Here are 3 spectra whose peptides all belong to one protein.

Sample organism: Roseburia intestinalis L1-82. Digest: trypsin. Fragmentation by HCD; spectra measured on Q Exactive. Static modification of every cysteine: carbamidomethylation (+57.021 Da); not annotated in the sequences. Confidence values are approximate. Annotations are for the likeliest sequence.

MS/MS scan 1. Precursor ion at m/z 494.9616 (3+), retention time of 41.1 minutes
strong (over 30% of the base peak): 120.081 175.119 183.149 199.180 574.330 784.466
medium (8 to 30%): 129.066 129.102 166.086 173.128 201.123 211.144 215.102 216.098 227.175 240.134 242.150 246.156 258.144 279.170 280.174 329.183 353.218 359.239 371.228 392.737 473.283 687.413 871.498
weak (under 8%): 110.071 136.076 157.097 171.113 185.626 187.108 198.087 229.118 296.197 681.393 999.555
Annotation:
| m/z | ion |
|---|---|
| 175.12 | y1 +R |
| 246.16 | y2 +A |
| 359.24 | y3 +L |
| 473.28 | y4 +N |
| 574.33 | y5 +T |
| 687.41 | y6 +I |
| 784.47 | y7 +P |
| 392.74 | y7^2 |
| 871.50 | y8 +S |
| 999.56 | y9 +Q |
| 227.18 | b2 +LL |
| 371.23 | b4 +GS |
| 353.22 | b4-H2O |
| 681.39 | b7-H2O |
| 199.18 | a2 |
| 171.11 | int LG |
| 173.13 | int SL-CO |
| 183.15 | int PI-CO |
| 198.09 | int QS-H2O |
| 201.12 | int SL |
| 211.14 | int PI |
| 216.10 | int QS |
| 240.13 | int LGS-H2O |
| 242.15 | int LQ |
| 258.14 | int LGS |
| 329.18 | int SLQ |
Best candidate: LLGSLQSPITNLAR [99%]

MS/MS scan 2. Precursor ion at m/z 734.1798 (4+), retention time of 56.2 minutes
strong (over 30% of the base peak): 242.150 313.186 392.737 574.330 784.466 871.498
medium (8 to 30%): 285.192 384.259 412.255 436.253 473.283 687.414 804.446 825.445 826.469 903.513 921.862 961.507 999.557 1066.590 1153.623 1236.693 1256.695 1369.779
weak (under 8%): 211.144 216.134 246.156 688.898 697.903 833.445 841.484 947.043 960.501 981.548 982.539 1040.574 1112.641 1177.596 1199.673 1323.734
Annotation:
| m/z | ion |
|---|---|
| 246.16 | y2 +AR |
| 473.28 | y4 +NL |
| 574.33 | y5 +T |
| 687.41 | y6 +I |
| 784.47 | y7 +P |
| 392.74 | y7^2 |
| 871.50 | y8 +S |
| 436.25 | y8^2 |
| 999.56 | y9 +Q |
| 1112.64 | y10 +L |
| 1199.67 | y11 +S |
| 1256.70 | y12 +G |
| 1369.78 | y13 +L |
| 841.48 | y23^3 |
| 921.86 | y26^3 +AAV |
| 242.15 | b3 +AVA |
| 313.19 | b4 +A |
| 412.26 | b5 +V |
| 1236.69 | b12 |
| 1323.73 | b13 +S |
| 981.55 | y9-H2O |
| 982.54 | y9-NH3 |
| 285.19 | a4 |
| 384.26 | a5 |
| 211.14 | int PI |
| 216.13 | int SK |
Best candidate: AVAAVPSREELLSKLLGSLQSPITNLAR [99%]

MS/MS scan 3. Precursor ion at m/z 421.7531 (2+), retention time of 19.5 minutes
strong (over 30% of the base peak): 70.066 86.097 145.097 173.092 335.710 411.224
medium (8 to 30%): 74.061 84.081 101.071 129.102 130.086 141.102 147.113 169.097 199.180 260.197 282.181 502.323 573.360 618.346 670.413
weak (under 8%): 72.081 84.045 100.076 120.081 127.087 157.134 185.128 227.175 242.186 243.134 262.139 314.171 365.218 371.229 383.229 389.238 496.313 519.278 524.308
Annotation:
| m/z | ion |
|---|---|
| 147.11 | y1 +K |
| 260.20 | y2 +I |
| 389.24 | y3 +E |
| 502.32 | y4 +L |
| 573.36 | y5 +A |
| 670.41 | y6 +P |
| 335.71 | y6^2 |
| 371.23 | y7^2 +A |
| 173.09 | b2 +TA |
| 129.10 | y1-H2O |
| 130.09 | y1-NH3 |
| 242.19 | y2-H2O |
| 74.06 | a1 |
| 145.10 | a2 |
| 141.10 | int AP-CO |
| 157.13 | int AL-CO |
| 169.10 | int AP |
| 185.13 | int AL |
| 243.13 | int LE |
| 282.18 | int PAL |
| 314.17 | int ALE |
| 411.22 | int PALE |
| 524.31 | int PALEI |
| 70.07 | P immonium |
| 84.05 | E-H2O immonium |
| 84.08 | K-NH3 immonium |
| 86.10 | L/I immonium |
Best candidate: TAPALEIK [99%]

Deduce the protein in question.
Large ribosomal subunit protein uL10 (rplJ, C7G6S3).

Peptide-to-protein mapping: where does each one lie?
TAPALEIK (101-108), AVAAVPSREELLSKLLGSLQSPITNLAR (124-151), LLGSLQSPITNLAR (138-151).

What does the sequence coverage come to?
covered=36; length=187 residues; coverage=19%